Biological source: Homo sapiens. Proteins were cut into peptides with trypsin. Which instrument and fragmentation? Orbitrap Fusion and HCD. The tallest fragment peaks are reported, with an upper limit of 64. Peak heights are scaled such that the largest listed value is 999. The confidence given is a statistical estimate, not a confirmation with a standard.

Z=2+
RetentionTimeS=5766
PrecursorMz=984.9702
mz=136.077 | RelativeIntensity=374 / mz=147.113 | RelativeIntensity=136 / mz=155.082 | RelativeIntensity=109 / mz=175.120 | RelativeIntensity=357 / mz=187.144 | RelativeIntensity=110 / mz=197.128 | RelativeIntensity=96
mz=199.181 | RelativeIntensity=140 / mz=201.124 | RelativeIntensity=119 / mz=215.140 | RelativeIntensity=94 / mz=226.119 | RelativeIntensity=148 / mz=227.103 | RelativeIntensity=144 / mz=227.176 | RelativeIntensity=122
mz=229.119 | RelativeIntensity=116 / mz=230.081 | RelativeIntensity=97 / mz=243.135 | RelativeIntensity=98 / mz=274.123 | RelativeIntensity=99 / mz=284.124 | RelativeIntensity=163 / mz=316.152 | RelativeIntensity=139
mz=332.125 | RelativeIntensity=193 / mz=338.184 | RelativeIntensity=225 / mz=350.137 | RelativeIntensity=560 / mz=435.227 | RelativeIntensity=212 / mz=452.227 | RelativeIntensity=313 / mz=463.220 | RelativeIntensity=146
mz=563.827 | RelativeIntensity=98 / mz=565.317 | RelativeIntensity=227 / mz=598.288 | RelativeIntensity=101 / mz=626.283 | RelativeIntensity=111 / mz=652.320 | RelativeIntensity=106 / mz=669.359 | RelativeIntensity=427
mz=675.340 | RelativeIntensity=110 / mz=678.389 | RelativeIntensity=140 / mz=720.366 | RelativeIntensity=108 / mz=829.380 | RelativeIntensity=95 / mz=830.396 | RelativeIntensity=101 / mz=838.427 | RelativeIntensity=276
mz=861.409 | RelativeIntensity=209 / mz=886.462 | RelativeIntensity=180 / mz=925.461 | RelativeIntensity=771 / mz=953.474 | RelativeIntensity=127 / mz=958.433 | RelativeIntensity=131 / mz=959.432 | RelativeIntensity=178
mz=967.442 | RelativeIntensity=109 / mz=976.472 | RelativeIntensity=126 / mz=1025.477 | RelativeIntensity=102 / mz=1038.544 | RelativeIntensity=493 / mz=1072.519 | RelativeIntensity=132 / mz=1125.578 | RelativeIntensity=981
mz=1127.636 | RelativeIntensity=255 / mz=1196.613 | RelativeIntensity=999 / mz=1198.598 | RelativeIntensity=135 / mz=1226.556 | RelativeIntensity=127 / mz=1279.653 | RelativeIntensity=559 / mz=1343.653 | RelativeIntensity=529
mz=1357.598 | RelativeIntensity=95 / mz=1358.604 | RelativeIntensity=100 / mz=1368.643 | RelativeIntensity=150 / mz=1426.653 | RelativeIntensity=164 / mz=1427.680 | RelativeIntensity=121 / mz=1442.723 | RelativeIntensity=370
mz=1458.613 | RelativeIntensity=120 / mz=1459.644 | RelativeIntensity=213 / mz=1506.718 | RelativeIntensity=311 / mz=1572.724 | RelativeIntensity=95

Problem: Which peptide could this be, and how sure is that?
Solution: FSDLYM[Oxidation]ASLSC[Carbamidomethyl]LLNYR
How sure: 99%

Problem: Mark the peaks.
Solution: 175.120 is y1, 338.184 is y2, 452.227 is y3, 565.317 is y4, 838.427 is y6, 925.461 is y7, 1038.544 is y8, 1125.578 is y9, 1196.613 is y10, 1343.653 is y11, 1506.718 is y12, 350.137 is b3, 463.220 is b4, 626.283 is b5, 1279.653 is y11-CH4SO, 1442.723 is y12-CH4SO, 332.125 is b3-H2O, 435.227 is a4, 598.288 is a5, 199.181 is internal LL-CO, 201.124 is internal SL, 227.176 is internal LL, 229.119 is internal DL, 274.123 is internal C[Carbamidomethyl]L, 316.152 is internal SDL, 136.077 is imm. Y

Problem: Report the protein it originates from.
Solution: 5'-nucleotidase domain-containing protein 2 (NT5DC2, Q9H857), residues 465 to 480.